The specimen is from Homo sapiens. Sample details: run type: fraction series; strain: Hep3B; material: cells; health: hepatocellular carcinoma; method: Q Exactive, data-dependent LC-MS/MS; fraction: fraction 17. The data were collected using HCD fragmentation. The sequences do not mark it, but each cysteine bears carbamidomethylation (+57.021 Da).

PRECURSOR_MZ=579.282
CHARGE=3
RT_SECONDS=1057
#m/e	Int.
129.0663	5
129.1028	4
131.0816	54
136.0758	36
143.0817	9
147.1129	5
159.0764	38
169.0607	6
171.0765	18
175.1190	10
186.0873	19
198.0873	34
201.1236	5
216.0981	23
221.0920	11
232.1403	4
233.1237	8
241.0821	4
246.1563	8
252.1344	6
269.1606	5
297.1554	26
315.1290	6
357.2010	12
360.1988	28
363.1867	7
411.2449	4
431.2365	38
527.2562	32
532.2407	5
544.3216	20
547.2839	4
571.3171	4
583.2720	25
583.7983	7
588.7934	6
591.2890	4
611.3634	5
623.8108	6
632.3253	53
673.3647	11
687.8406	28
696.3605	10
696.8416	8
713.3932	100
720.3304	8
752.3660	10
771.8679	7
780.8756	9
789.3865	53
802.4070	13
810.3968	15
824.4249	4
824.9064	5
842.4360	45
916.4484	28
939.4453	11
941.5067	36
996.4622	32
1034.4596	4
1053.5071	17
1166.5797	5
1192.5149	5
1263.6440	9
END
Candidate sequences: {"SAGQEPLHNEELAGAGR": "99%"}
PTMs: none; Formula: C71H114N24O27; Calculated mass: 1734.8285 Da; Explained intensity: 55%; Bonds covered: 15 of 16; Source protein: DDRGK domain-containing protein 1 (DDRGK1, Q96HY6); Protein positions: 30-46; Taxon: Homo sapiens
Fragment matches: 175.1190 y1+, 232.1403 y2+, 360.1988 y4+, 431.2365 y5+, 544.3216 y6+, 673.3647 y7+, 802.4070 y8+, 916.4484 y9+, 1053.5071 y10+, 527.2562 y10++, 583.7983 y11++, 1263.6440 y12+, 632.3253 y12++, 696.8416 y13++, 789.3865 y15++, 824.9064 y16++, 159.0764 b2+, 216.0981 b3+, 532.2407 b10++, 1192.5149 b11+, 623.8108 y12-NH3++, 687.8406 y13-H2O++, 752.3660 y14-NH3++, 780.8756 y15-NH3++, 198.0873 b3-H2O+, 131.0816 a2+, 129.0663 int(AG), 186.0873 int(GQ), 315.1290 int(GQE), 591.2890 int(PLHNE), 720.3304 int(PLHNEE)
Probable co-eluting peptide: YGENIGYSEK, 2+, precursor 580.27. Ions: 147.1129 y1+, 221.0920 b2+, 363.1867 y3+, 583.2720 y5+, 696.3605 y6+, 810.3968 y7+, 939.4453 y8+, 996.4622 y9+